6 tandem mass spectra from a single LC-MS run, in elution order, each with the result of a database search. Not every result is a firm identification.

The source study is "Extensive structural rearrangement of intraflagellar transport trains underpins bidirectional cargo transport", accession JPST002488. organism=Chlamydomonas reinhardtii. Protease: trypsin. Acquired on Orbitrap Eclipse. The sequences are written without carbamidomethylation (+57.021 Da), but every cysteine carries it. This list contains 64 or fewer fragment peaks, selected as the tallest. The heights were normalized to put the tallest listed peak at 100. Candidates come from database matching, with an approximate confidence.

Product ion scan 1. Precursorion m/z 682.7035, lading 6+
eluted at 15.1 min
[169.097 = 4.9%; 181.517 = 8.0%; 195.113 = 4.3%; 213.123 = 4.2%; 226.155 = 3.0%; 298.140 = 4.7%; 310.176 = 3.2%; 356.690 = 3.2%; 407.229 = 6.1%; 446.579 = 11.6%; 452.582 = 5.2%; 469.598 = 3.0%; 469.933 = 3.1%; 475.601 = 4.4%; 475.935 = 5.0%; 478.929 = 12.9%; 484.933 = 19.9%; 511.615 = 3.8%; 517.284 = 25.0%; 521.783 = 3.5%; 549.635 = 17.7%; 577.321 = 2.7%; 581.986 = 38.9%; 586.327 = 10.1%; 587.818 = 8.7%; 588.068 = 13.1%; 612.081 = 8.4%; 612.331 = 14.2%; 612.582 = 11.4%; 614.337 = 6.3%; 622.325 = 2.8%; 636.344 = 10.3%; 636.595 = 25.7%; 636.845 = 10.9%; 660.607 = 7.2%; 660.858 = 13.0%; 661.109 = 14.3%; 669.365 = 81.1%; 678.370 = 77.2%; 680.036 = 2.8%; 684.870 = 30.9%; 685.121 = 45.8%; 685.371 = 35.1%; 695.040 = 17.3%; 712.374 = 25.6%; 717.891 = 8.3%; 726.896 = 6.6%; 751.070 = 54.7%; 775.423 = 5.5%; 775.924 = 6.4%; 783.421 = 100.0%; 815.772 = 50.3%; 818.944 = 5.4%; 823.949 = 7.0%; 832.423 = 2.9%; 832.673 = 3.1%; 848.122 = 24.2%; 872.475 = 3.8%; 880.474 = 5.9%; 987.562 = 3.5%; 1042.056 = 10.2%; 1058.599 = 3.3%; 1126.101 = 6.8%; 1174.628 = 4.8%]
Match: APEPKPKPAAPSPSPPPPPPAPPQRPQPEELAKPASPQGR
How sure: good, 90%
Bond coverage: 13 of 39
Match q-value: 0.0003
Organism: Chlamydomonas reinhardtii
Neutral mass: 4090.177 Da
Residues whose order the peaks leave open: A1-P2, P4-A10, P11-S12, P13-S14, P20-A21, P22-E29, E30-K33, P34-R40
Assignments:
[169.097 = 4.9% (b2); 181.517 = 8.0% (unassigned); 195.113 = 4.3% (internal-PP); 213.123 = 4.2% (unassigned); 226.155 = 3.0% (internal-PK); 298.140 = 4.7% (b3); 310.176 = 3.2% (unassigned); 356.690 = 3.2% (y7²⁺); 407.229 = 6.1% (unassigned); 446.579 = 11.6% (unassigned); 452.582 = 5.2% (b14³⁺); 469.598 = 3.0% (unassigned); 469.933 = 3.1% (unassigned); 475.601 = 4.4% (unassigned); 475.935 = 5.0% (unassigned); 478.929 = 12.9% (unassigned); 484.933 = 19.9% (b15³⁺); 511.615 = 3.8% (unassigned); 517.284 = 25.0% (b16³⁺); 521.783 = 3.5% (unassigned); 549.635 = 17.7% (b17³⁺); 577.321 = 2.7% (y11²⁺); 581.986 = 38.9% (b18³⁺); 586.327 = 10.1% (b12²⁺); 587.818 = 8.7% (unassigned); 588.068 = 13.1% (unassigned); 612.081 = 8.4% (unassigned); 612.331 = 14.2% (unassigned); 612.582 = 11.4% (unassigned); 614.337 = 6.3% (b19³⁺); 622.325 = 2.8% (unassigned); 636.344 = 10.3% (unassigned); 636.595 = 25.7% (unassigned); 636.845 = 10.9% (unassigned); 660.607 = 7.2% (unassigned); 660.858 = 13.0% (unassigned); 661.109 = 14.3% (unassigned); 669.365 = 81.1% (b14-H2O²⁺); 678.370 = 77.2% (b14²⁺); 680.036 = 2.8% (unassigned); 684.870 = 30.9% (unassigned); 685.121 = 45.8% (unassigned); 685.371 = 35.1% (unassigned); 695.040 = 17.3% (y19³⁺); 712.374 = 25.6% (y7); 717.891 = 8.3% (b15-H2O²⁺); 726.896 = 6.6% (b15²⁺); 751.070 = 54.7% (y21³⁺); 775.423 = 5.5% (b16²⁺); 775.924 = 6.4% (b16²⁺+i); 783.421 = 100.0% (y22³⁺); 815.772 = 50.3% (y23³⁺); 818.944 = 5.4% (unassigned); 823.949 = 7.0% (b17²⁺); 832.423 = 2.9% (unassigned); 832.673 = 3.1% (unassigned); 848.122 = 24.2% (y24³⁺); 872.475 = 3.8% (b18²⁺); 880.474 = 5.9% (y25³⁺); 987.562 = 3.5% (b10); 1042.056 = 10.2% (y19²⁺); 1058.599 = 3.3% (unassigned); 1126.101 = 6.8% (y21²⁺); 1174.628 = 4.8% (y22²⁺)]

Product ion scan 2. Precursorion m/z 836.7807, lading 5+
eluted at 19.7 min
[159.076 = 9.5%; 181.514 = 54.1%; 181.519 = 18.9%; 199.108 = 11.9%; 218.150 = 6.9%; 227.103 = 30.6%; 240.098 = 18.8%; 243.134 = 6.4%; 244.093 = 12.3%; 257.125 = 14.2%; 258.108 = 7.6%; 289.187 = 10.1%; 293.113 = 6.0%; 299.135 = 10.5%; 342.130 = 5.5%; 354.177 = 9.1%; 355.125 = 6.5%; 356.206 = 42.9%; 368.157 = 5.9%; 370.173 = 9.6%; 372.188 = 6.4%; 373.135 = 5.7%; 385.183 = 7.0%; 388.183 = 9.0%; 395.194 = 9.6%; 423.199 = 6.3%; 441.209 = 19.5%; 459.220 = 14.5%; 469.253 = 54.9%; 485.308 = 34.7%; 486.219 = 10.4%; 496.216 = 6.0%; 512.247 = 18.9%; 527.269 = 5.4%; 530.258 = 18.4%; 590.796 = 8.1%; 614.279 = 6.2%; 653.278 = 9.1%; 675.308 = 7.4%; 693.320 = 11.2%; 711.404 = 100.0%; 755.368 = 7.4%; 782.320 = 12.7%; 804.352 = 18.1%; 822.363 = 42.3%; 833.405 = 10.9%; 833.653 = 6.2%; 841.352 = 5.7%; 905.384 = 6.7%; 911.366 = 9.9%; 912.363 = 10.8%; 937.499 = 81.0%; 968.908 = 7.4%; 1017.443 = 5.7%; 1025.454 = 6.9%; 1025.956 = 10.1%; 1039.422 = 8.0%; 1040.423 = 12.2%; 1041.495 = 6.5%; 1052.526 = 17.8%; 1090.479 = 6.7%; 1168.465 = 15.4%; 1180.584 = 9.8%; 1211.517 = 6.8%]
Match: SASAAAAYEPPAEEEEEQEQQQQQQLEQDPEPEPVAAK
How sure: good, 90%
Bond coverage: 13 of 37
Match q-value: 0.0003
Organism: Chlamydomonas reinhardtii
Neutral mass: 4178.867 Da
Residues whose order the peaks leave open: S1-A2, S3-A5, P10-E27, P30-E31, P32-E33, P34-V35, A37-K38
Assignments:
[159.076 = 9.5% (b2); 181.514 = 54.1% (unassigned); 181.519 = 18.9% (unassigned); 199.108 = 11.9% (internal-EP-CO); 218.150 = 6.9% (y2); 227.103 = 30.6% (internal-EP); 240.098 = 18.8% (internal-EQ-H2O); 243.134 = 6.4% (internal-LE); 244.093 = 12.3% (internal-QD); 257.125 = 14.2% (internal-QQ); 258.108 = 7.6% (internal-EQ); 289.187 = 10.1% (y3); 293.113 = 6.0% (internal-YE); 299.135 = 10.5% (b4-H2O); 342.130 = 5.5% (internal-DPE); 354.177 = 9.1% (unassigned); 355.125 = 6.5% (internal-EQD-H2O); 356.206 = 42.9% (y7²⁺); 368.157 = 5.9% (unassigned); 370.173 = 9.6% (b5-H2O); 372.188 = 6.4% (unassigned); 373.135 = 5.7% (internal-EQD); 385.183 = 7.0% (internal-QQQ); 388.183 = 9.0% (b5); 395.194 = 9.6% (internal-EPPA); 423.199 = 6.3% (unassigned); 441.209 = 19.5% (b6-H2O); 459.220 = 14.5% (b6); 469.253 = 54.9% (y9²⁺); 485.308 = 34.7% (y5); 486.219 = 10.4% (internal-LEQD); 496.216 = 6.0% (unassigned); 512.247 = 18.9% (b7-H2O); 527.269 = 5.4% (unassigned); 530.258 = 18.4% (b7); 590.796 = 8.1% (y11²⁺); 614.279 = 6.2% (unassigned); 653.278 = 9.1% (internal-PPAEEE); 675.308 = 7.4% (b8-H2O); 693.320 = 11.2% (b8); 711.404 = 100.0% (y7); 755.368 = 7.4% (unassigned); 782.320 = 12.7% (unassigned); 804.352 = 18.1% (b9-H2O); 822.363 = 42.3% (b9); 833.405 = 10.9% (unassigned); 833.653 = 6.2% (unassigned); 841.352 = 5.7% (unassigned); 905.384 = 6.7% (unassigned); 911.366 = 9.9% (unassigned); 912.363 = 10.8% (unassigned); 937.499 = 81.0% (y9); 968.908 = 7.4% (unassigned); 1017.443 = 5.7% (unassigned); 1025.454 = 6.9% (unassigned); 1025.956 = 10.1% (unassigned); 1039.422 = 8.0% (unassigned); 1040.423 = 12.2% (unassigned); 1041.495 = 6.5% (unassigned); 1052.526 = 17.8% (y10); 1090.479 = 6.7% (unassigned); 1168.465 = 15.4% (unassigned); 1180.584 = 9.8% (y11); 1211.517 = 6.8% (unassigned)]

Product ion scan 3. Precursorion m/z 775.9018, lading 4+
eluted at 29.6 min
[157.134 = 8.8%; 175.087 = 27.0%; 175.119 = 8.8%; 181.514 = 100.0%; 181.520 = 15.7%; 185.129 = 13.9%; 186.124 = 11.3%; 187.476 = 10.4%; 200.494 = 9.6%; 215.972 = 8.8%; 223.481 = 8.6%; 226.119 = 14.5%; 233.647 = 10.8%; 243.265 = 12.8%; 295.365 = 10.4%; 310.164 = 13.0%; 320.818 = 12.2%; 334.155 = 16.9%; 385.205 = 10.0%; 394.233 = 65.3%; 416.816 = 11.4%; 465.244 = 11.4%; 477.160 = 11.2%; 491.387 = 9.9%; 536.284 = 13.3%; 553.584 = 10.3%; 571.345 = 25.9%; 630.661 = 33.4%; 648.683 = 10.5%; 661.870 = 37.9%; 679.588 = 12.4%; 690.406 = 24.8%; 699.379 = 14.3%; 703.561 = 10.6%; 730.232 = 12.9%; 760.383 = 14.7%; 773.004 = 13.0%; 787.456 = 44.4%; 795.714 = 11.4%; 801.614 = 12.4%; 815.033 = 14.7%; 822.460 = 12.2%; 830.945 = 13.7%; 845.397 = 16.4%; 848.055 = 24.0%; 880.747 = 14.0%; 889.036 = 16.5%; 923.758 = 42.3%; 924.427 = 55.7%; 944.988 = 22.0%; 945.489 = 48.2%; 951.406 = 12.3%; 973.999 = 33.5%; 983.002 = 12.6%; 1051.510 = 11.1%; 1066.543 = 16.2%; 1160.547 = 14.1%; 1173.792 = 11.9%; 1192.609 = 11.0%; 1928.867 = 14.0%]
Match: LASSLVSFFNAGPDEPQPAATAAAPPPALHR
How sure: tentative, 60%
Could also be: another sequence or form (tentative, 40%)
Neutral mass: 3099.578 Da
Assignments:
[157.134 = 8.8% (a2); 175.087 = 27.0% (unassigned); 175.119 = 8.8% (y1); 181.514 = 100.0% (unassigned); 181.520 = 15.7% (unassigned); 185.129 = 13.9% (b2); 186.124 = 11.3% (unassigned); 187.476 = 10.4% (unassigned); 200.494 = 9.6% (unassigned); 215.972 = 8.8% (unassigned); 223.481 = 8.6% (unassigned); 226.119 = 14.5% (internal-AGP); 233.647 = 10.8% (unassigned); 243.265 = 12.8% (unassigned); 295.365 = 10.4% (unassigned); 310.164 = 13.0% (unassigned); 320.818 = 12.2% (unassigned); 334.155 = 16.9% (unassigned); 385.205 = 10.0% (unassigned); 394.233 = 65.3% (y7²⁺); 416.816 = 11.4% (unassigned); 465.244 = 11.4% (internal-PQPAA); 477.160 = 11.2% (unassigned); 491.387 = 9.9% (unassigned); 536.284 = 13.3% (unassigned); 553.584 = 10.3% (unassigned); 571.345 = 25.9% (b6); 630.661 = 33.4% (unassigned); 648.683 = 10.5% (unassigned); 661.870 = 37.9% (y14-H2O²⁺); 679.588 = 12.4% (unassigned); 690.406 = 24.8% (y6); 699.379 = 14.3% (unassigned); 703.561 = 10.6% (unassigned); 730.232 = 12.9% (unassigned); 760.383 = 14.7% (unassigned); 773.004 = 13.0% (unassigned); 787.456 = 44.4% (y7); 795.714 = 11.4% (unassigned); 801.614 = 12.4% (unassigned); 815.033 = 14.7% (unassigned); 822.460 = 12.2% (unassigned); 830.945 = 13.7% (unassigned); 845.397 = 16.4% (unassigned); 848.055 = 24.0% (unassigned); 880.747 = 14.0% (unassigned); 889.036 = 16.5% (unassigned); 923.758 = 42.3% (unassigned); 924.427 = 55.7% (unassigned); 944.988 = 22.0% (y19-H2O²⁺); 945.489 = 48.2% (y19-NH3²⁺); 951.406 = 12.3% (unassigned); 973.999 = 33.5% (y20-NH3²⁺); 983.002 = 12.6% (unassigned); 1051.510 = 11.1% (unassigned); 1066.543 = 16.2% (unassigned); 1160.547 = 14.1% (unassigned); 1173.792 = 11.9% (unassigned); 1192.609 = 11.0% (unassigned); 1928.867 = 14.0% (unassigned)]

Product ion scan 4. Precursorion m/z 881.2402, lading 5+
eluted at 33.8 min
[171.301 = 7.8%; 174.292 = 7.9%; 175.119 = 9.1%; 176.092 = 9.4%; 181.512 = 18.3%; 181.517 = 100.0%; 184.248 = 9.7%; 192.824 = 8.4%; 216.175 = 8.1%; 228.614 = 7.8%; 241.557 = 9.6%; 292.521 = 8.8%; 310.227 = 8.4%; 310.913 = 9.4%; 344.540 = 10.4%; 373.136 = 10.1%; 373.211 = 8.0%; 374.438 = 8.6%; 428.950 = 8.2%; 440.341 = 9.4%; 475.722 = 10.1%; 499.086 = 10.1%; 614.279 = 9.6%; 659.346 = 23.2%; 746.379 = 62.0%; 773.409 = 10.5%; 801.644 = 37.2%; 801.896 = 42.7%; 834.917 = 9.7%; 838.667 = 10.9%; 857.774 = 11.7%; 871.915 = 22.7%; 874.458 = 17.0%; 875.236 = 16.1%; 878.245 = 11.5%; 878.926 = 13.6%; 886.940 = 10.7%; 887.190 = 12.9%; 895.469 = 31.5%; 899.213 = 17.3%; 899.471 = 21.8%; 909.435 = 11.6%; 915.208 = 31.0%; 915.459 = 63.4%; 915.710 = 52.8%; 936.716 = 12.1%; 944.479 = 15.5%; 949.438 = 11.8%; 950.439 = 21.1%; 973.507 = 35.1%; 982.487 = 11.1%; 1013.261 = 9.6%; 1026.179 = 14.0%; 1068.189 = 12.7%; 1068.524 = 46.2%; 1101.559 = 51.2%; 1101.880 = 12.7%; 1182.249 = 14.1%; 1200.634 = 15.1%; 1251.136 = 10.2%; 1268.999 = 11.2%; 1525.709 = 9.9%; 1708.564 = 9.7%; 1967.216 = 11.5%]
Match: IRESYIHPQFNADVM(+15.99)KPLTIEALM(+15.99)DQEVQNLSGGELQR
How sure: good, 90%
Bond coverage: 10 of 37
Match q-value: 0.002
Organism: Chlamydomonas reinhardtii
Neutral mass: 4401.165 Da
Residues whose order the peaks leave open: I1-H7, P8-D13, V14-M15, K16-D25, Q26-E27, N30-L31, G33-Q37
Assignments:
[171.301 = 7.8% (unassigned); 174.292 = 7.9% (unassigned); 175.119 = 9.1% (y1); 176.092 = 9.4% (unassigned); 181.512 = 18.3% (unassigned); 181.517 = 100.0% (unassigned); 184.248 = 9.7% (unassigned); 192.824 = 8.4% (unassigned); 216.175 = 8.1% (unassigned); 228.614 = 7.8% (unassigned); 241.557 = 9.6% (unassigned); 292.521 = 8.8% (unassigned); 310.227 = 8.4% (unassigned); 310.913 = 9.4% (unassigned); 344.540 = 10.4% (unassigned); 373.136 = 10.1% (internal-DQE); 373.211 = 8.0% (unassigned); 374.438 = 8.6% (unassigned); 428.950 = 8.2% (unassigned); 440.341 = 9.4% (unassigned); 475.722 = 10.1% (unassigned); 499.086 = 10.1% (unassigned); 614.279 = 9.6% (unassigned); 659.346 = 23.2% (y6); 746.379 = 62.0% (y7); 773.409 = 10.5% (unassigned); 801.644 = 37.2% (unassigned); 801.896 = 42.7% (unassigned); 834.917 = 9.7% (unassigned); 838.667 = 10.9% (unassigned); 857.774 = 11.7% (unassigned); 871.915 = 22.7% (unassigned); 874.458 = 17.0% (unassigned); 875.236 = 16.1% (unassigned); 878.245 = 11.5% (unassigned); 878.926 = 13.6% (unassigned); 886.940 = 10.7% (unassigned); 887.190 = 12.9% (unassigned); 895.469 = 31.5% (unassigned); 899.213 = 17.3% (unassigned); 899.471 = 21.8% (b7); 909.435 = 11.6% (b15²⁺); 915.208 = 31.0% (unassigned); 915.459 = 63.4% (unassigned); 915.710 = 52.8% (unassigned); 936.716 = 12.1% (unassigned); 944.479 = 15.5% (y25³⁺); 949.438 = 11.8% (unassigned); 950.439 = 21.1% (unassigned); 973.507 = 35.1% (y9); 982.487 = 11.1% (b25³⁺); 1013.261 = 9.6% (unassigned); 1026.179 = 14.0% (unassigned); 1068.189 = 12.7% (b27³⁺); 1068.524 = 46.2% (b27³⁺+i); 1101.559 = 51.2% (y10); 1101.880 = 12.7% (unassigned); 1182.249 = 14.1% (unassigned); 1200.634 = 15.1% (y11); 1251.136 = 10.2% (unassigned); 1268.999 = 11.2% (unassigned); 1525.709 = 9.9% (unassigned); 1708.564 = 9.7% (unassigned); 1967.216 = 11.5% (unassigned)]

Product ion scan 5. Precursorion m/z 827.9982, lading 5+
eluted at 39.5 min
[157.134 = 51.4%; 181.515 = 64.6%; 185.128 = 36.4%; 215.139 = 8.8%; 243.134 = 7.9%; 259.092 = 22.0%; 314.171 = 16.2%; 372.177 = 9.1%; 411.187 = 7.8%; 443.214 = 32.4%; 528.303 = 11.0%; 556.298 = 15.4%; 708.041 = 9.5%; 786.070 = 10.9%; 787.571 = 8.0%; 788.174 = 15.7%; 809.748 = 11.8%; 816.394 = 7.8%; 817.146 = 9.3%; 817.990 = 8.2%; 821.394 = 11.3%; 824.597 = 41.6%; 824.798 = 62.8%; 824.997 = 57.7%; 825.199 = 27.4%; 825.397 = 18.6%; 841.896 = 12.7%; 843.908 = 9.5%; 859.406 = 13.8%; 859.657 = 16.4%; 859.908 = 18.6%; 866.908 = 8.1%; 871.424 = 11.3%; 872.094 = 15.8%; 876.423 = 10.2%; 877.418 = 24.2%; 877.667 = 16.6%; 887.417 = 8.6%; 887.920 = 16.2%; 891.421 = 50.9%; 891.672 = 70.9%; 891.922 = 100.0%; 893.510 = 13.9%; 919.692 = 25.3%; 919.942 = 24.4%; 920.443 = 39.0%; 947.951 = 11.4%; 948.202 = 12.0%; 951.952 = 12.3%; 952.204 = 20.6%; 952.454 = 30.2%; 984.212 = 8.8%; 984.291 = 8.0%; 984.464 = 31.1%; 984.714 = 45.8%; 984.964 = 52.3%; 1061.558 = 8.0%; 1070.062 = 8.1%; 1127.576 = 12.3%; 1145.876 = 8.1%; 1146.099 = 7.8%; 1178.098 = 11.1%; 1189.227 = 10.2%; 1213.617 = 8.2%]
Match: ALEEIGAGDQGHM(+15.99)FGYATDETPELM(+15.99)PLTHVLATQLGYK
How sure: tentative, 60%
Could also be: another sequence or form (tentative, 40%)
Neutral mass: 4134.955 Da
Assignments:
[157.134 = 51.4% (a2); 181.515 = 64.6% (unassigned); 185.128 = 36.4% (b2); 215.139 = 8.8% (unassigned); 243.134 = 7.9% (unassigned); 259.092 = 22.0% (unassigned); 314.171 = 16.2% (b3); 372.177 = 9.1% (unassigned); 411.187 = 7.8% (unassigned); 443.214 = 32.4% (b4); 528.303 = 11.0% (a5); 556.298 = 15.4% (b5); 708.041 = 9.5% (unassigned); 786.070 = 10.9% (unassigned); 787.571 = 8.0% (unassigned); 788.174 = 15.7% (unassigned); 809.748 = 11.8% (unassigned); 816.394 = 7.8% (unassigned); 817.146 = 9.3% (unassigned); 817.990 = 8.2% (unassigned); 821.394 = 11.3% (unassigned); 824.597 = 41.6% (p-NH3⁵⁺); 824.798 = 62.8% (p-NH3⁵⁺+i); 824.997 = 57.7% (p-NH3⁵⁺+2i); 825.199 = 27.4% (p-NH3⁵⁺+3i); 825.397 = 18.6% (unassigned); 841.896 = 12.7% (unassigned); 843.908 = 9.5% (unassigned); 859.406 = 13.8% (unassigned); 859.657 = 16.4% (unassigned); 859.908 = 18.6% (unassigned); 866.908 = 8.1% (unassigned); 871.424 = 11.3% (unassigned); 872.094 = 15.8% (unassigned); 876.423 = 10.2% (unassigned); 877.418 = 24.2% (unassigned); 877.667 = 16.6% (unassigned); 887.417 = 8.6% (unassigned); 887.920 = 16.2% (unassigned); 891.421 = 50.9% (unassigned); 891.672 = 70.9% (unassigned); 891.922 = 100.0% (unassigned); 893.510 = 13.9% (y8); 919.692 = 25.3% (unassigned); 919.942 = 24.4% (unassigned); 920.443 = 39.0% (unassigned); 947.951 = 11.4% (unassigned); 948.202 = 12.0% (unassigned); 951.952 = 12.3% (unassigned); 952.204 = 20.6% (unassigned); 952.454 = 30.2% (unassigned); 984.212 = 8.8% (unassigned); 984.291 = 8.0% (unassigned); 984.464 = 31.1% (b10); 984.714 = 45.8% (unassigned); 984.964 = 52.3% (unassigned); 1061.558 = 8.0% (unassigned); 1070.062 = 8.1% (y19-H2O²⁺); 1127.576 = 12.3% (y20-H2O²⁺); 1145.876 = 8.1% (unassigned); 1146.099 = 7.8% (unassigned); 1178.098 = 11.1% (y21-H2O²⁺); 1189.227 = 10.2% (unassigned); 1213.617 = 8.2% (y22-H2O²⁺)]

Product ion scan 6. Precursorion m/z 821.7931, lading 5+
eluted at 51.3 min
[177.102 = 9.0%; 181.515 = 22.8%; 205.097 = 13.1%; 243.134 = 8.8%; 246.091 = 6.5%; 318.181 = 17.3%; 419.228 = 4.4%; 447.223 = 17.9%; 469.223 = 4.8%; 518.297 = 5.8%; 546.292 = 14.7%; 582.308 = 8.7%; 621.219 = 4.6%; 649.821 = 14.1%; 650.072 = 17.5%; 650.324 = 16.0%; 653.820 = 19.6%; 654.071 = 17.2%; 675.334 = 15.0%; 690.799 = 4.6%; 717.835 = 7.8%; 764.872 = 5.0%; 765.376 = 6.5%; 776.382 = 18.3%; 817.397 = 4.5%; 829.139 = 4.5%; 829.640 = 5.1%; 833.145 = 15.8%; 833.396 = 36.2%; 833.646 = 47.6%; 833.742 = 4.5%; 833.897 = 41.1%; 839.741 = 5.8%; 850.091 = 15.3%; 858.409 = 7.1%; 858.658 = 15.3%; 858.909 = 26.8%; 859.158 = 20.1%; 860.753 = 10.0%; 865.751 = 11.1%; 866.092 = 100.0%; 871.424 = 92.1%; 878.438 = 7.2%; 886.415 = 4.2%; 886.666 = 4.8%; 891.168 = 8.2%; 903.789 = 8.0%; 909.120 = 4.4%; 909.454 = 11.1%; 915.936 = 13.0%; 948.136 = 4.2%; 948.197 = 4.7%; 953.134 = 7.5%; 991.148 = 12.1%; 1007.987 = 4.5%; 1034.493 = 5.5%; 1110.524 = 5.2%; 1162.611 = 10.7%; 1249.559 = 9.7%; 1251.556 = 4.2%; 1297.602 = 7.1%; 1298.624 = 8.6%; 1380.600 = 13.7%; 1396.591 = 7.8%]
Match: GFLEVETPMMNM(+15.99)IPGGAAARPFVTHHNDLNMQLYMR
How sure: tentative, 55%
Could also be: GFLEVETPM(+15.99)MNMIPGGAAARPFVTHHNDLNMQLYMR (speculative, 15%); GFLEVETPMM(+15.99)NMIPGGAAARPFVTHHNDLNMQLYMR (speculative, 15%)
Positional isomers that this scan does not fully resolve.
Organism: Chlamydomonas reinhardtii
Neutral mass: 4103.929 Da
Assignments, assuming the first:
[177.102 = 9.0% (a2); 181.515 = 22.8% (unassigned); 205.097 = 13.1% (b2); 243.134 = 8.8% (unassigned); 246.091 = 6.5% (unassigned); 318.181 = 17.3% (b3); 419.228 = 4.4% (a4); 447.223 = 17.9% (b4); 469.223 = 4.8% (y3); 518.297 = 5.8% (a5); 546.292 = 14.7% (b5); 582.308 = 8.7% (y4); 621.219 = 4.6% (internal-PMMNM(+15.99)); 649.821 = 14.1% (unassigned); 650.072 = 17.5% (unassigned); 650.324 = 16.0% (unassigned); 653.820 = 19.6% (unassigned); 654.071 = 17.2% (unassigned); 675.334 = 15.0% (b6); 690.799 = 4.6% (unassigned); 717.835 = 7.8% (y11²⁺); 764.872 = 5.0% (unassigned); 765.376 = 6.5% (unassigned); 776.382 = 18.3% (b7); 817.397 = 4.5% (unassigned); 829.139 = 4.5% (unassigned); 829.640 = 5.1% (unassigned); 833.145 = 15.8% (unassigned); 833.396 = 36.2% (unassigned); 833.646 = 47.6% (unassigned); 833.742 = 4.5% (y22³⁺); 833.897 = 41.1% (unassigned); 839.741 = 5.8% (unassigned); 850.091 = 15.3% (unassigned); 858.409 = 7.1% (unassigned); 858.658 = 15.3% (unassigned); 858.909 = 26.8% (unassigned); 859.158 = 20.1% (unassigned); 860.753 = 10.0% (unassigned); 865.751 = 11.1% (unassigned); 866.092 = 100.0% (y23³⁺); 871.424 = 92.1% (unassigned); 878.438 = 7.2% (unassigned); 886.415 = 4.2% (y14²⁺); 886.666 = 4.8% (unassigned); 891.168 = 8.2% (unassigned); 903.789 = 8.0% (y24³⁺); 909.120 = 4.4% (unassigned); 909.454 = 11.1% (unassigned); 915.936 = 13.0% (unassigned); 948.136 = 4.2% (unassigned); 948.197 = 4.7% (unassigned); 953.134 = 7.5% (unassigned); 991.148 = 12.1% (unassigned); 1007.987 = 4.5% (unassigned); 1034.493 = 5.5% (y27³⁺); 1110.524 = 5.2% (y29³⁺); 1162.611 = 10.7% (unassigned); 1249.559 = 9.7% (b11); 1251.556 = 4.2% (unassigned); 1297.602 = 7.1% (y10); 1298.624 = 8.6% (y23²⁺); 1380.600 = 13.7% (unassigned); 1396.591 = 7.8% (b12)]